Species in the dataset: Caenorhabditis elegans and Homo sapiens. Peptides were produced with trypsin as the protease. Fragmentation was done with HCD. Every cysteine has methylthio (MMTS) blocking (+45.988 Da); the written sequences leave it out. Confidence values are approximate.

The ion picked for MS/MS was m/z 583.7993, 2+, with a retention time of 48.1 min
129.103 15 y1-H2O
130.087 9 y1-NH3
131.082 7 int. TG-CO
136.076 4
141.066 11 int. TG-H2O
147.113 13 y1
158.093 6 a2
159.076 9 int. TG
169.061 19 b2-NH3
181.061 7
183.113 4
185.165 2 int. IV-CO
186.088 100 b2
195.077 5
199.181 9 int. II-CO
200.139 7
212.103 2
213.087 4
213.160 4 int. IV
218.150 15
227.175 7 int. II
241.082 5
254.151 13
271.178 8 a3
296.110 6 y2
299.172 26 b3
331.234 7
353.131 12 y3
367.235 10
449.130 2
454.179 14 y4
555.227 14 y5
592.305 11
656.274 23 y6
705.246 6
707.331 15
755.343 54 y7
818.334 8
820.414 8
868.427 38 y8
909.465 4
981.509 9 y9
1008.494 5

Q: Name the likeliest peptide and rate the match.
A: ANIIVTTTGCK
Probability correct: 99%
Also possible: none close